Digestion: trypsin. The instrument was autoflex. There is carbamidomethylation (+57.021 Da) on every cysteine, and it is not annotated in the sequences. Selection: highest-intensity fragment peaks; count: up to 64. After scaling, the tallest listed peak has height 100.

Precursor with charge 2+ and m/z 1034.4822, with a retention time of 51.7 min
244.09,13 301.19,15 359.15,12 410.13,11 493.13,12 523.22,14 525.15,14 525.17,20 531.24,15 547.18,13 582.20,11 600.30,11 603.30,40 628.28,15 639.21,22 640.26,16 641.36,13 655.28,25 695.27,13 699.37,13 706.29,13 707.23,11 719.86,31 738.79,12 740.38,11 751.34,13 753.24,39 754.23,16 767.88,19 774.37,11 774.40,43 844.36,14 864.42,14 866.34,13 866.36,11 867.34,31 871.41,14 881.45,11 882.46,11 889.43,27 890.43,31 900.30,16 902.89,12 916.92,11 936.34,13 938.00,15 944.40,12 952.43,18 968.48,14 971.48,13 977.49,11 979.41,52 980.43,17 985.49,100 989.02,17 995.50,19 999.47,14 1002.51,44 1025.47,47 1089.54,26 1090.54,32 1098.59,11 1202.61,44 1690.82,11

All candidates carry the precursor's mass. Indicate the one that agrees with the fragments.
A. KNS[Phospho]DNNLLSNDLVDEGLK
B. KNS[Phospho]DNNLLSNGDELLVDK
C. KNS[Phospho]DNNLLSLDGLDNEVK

It's C: KNS[Phospho]DNNLLSLDGLDNEVK.

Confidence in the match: confident, 99%
Labelled peaks:
774.40	y7
889.43	y8
1002.51	y9
1089.54	y10
1202.61	y11
525.17	b4
639.21	b5
753.24	b6
866.34	b7
979.41	b8
699.37	y6-H2O
871.41	y8-H2O
864.42	y16-H3PO4^2+
655.28	b6-H3PO4
881.45	b8-H3PO4
968.48	b9-H3PO4
902.89	b16-H2O^2+
952.43	b17-H2O^2+
985.49	precursor-H3PO4^2+
1025.47	precursor-H2O^2+
244.09	int. NE
1090.54	y10 13C